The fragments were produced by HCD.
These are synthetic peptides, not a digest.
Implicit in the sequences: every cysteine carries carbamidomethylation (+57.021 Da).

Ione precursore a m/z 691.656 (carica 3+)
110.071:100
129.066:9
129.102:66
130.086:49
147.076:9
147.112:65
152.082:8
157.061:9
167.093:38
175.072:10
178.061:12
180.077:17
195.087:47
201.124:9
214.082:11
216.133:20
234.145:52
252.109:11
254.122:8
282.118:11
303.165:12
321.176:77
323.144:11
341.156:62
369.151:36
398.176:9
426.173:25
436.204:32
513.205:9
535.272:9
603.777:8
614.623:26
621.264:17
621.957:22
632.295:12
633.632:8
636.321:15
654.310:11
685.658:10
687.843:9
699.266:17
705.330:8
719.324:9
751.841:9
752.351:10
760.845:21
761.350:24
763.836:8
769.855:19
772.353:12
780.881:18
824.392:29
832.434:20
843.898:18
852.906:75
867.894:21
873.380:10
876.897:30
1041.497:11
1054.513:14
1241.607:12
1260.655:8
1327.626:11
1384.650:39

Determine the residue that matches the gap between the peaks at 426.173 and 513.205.
The spacing of 87.032 matches serine (S), whose residue mass is 87.032.

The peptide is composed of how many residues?
It contains 21 residues.

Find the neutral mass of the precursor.
2071.946 Da, the result of (m/z minus 1.00728) times 3.

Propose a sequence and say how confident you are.
SSGHGSGENGSQRPVTVDSSK
Match probability: 99%

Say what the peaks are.
110.071 [imm H] | 321.176 [y3] | 852.906 [y17++] | 129.102 [y1-H2O] | 147.112 [y1] | 341.156 [a4] | 234.145 [y2] | 130.086 [y1-NH3] | 195.087 [int. GH] | 167.093 [int. GH-CO] | 369.151 [b4] | 436.204 [y4] | 876.897 [b18++] | 824.392 [y16++] | 426.173 [b5] | 761.350 [b16-H2O++ iso1] | 867.894 [b18-H2O++] | 760.845 [b16-H2O++] | 832.434 [y8] | 216.133 [y2-H2O] | 769.855 [b16++] | 780.881 [y15++] | 843.898 [y17-H2O++] | 621.264 [b13++] | 699.266 [b8] | 636.321 [y6] | 303.165 [y3-H2O] | 252.109 [int. GHG] | 282.118 [int. SGH] | 214.082 [b3-H2O] | 685.658 [precursor-H2O+++] | 175.072 [b2] | 398.176 [a5] | 535.272 [y5] | 157.061 [b2-H2O] | 687.843 [y13++] | 201.124 [int. VT] | 513.205 [b6] | 147.076 [a2] | 719.324 [b15++] | 633.632 [y19+++] | 1260.655 [y12]